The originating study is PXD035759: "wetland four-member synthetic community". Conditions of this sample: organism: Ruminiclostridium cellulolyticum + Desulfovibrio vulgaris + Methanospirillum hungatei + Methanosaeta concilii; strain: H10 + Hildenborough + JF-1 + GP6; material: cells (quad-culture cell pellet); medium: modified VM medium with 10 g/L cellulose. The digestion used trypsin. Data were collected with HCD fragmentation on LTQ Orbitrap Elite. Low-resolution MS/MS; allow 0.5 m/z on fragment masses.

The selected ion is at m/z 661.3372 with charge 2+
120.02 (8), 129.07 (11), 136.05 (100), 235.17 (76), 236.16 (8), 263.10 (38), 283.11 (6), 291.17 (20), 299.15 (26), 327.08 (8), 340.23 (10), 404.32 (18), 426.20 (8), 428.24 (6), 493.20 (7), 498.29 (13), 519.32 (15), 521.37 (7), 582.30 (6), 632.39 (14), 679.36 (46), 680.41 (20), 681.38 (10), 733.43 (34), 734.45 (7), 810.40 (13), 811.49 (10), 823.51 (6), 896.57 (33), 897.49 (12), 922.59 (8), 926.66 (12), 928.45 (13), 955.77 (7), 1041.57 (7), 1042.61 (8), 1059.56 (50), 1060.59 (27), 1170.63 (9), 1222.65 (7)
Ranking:
* VYYYTLDLSGK - 99%
Error: -0.2 ppm | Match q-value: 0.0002 | Protein: Glucanase (Ccel_0734, B8I7V6) | Location: 592-602 | Protein's organism: Ruminiclostridium cellulolyticum | Observed mass: 1320.660 Da
Assigned peaks:
136.05,Y immonium
235.17,a2
1059.56,y9
263.10,b2
733.43,y7
896.57,y8
1060.59,y9 iso1
291.17,y3
404.32,y4
519.32,y5
632.39,y6
897.49,y8 iso1
129.07,y1-H2O
1042.61,y9-NH3
426.20,b3
734.45,y7 iso1
521.37,y9-H2O++
1041.57,y9-H2O
1222.65,y10